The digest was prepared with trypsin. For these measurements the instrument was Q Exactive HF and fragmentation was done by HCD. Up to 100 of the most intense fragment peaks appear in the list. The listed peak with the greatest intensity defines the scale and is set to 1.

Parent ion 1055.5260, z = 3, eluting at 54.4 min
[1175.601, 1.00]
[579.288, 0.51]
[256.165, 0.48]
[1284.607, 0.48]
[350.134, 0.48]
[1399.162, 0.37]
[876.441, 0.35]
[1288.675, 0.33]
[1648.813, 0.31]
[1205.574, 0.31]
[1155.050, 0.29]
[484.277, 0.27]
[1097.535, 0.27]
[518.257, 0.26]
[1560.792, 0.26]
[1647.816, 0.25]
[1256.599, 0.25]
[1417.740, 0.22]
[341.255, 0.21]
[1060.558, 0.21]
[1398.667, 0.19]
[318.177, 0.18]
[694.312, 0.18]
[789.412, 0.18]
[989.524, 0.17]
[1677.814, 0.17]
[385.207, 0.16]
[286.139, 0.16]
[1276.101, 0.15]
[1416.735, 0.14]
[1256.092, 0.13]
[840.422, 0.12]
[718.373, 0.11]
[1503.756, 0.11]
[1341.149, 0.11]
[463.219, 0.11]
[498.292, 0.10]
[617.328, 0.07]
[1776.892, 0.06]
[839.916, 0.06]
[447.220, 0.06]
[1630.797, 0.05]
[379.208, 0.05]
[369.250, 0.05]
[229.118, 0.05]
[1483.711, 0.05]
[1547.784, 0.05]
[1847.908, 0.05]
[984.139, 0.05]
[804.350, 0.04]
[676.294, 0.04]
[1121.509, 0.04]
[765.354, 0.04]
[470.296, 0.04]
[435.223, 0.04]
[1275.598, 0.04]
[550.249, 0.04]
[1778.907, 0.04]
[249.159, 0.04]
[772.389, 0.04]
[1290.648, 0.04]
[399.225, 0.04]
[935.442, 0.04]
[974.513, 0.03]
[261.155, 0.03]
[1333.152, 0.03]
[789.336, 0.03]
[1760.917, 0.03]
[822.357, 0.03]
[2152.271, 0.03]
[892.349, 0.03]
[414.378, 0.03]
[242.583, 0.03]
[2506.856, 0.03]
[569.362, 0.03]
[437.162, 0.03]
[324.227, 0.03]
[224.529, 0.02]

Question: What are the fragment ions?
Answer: 379.208 -> y3 +GFR, 579.288 -> y5 +AE, 694.312 -> y6 +N(+0.98), 765.354 -> y7 +A, 1175.601 -> y11, 1417.740 -> y14 +GGK, 1677.814 -> y16 +ME, 1776.892 -> y17 +V, 1847.908 -> y18 +A, 1097.535 -> y21(2+) +SC(+57.02)V, 1155.050 -> y22(2+) +N(+0.98), 1205.574 -> y23(2+) +T, 1256.092 -> y24(2+) +T, 1284.607 -> y25(2+) +G, 1341.149 -> y26(2+) +L, 1398.667 -> y27(2+) +D, 1483.711 -> y29(2+) +GI, 256.165 -> b3 +VVG, 369.250 -> b4 +I, 484.277 -> b5 +D, 676.294 -> y6-H2O, 1275.598 -> y25-H2O(2+), 1276.101 -> y25-NH3(2+), 341.255 -> a4, 229.118 -> ID internal, 286.139 -> GID internal, 385.207 -> VGID internal, 399.225 -> GIDL internal, 1256.599 -> y24(2+) isotope, 1399.162 -> y27(2+) isotope

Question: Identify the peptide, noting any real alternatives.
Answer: VVGIDLGTTN(+0.98)SC(+57.02)VAVMEGGKPTVIAN(+0.98)AEGFR (prob. 99%)

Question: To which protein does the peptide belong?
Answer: Chaperone protein DnaK2 (dnaK2, P22358), residues 4 to 34.

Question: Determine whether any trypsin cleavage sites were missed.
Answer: None were missed.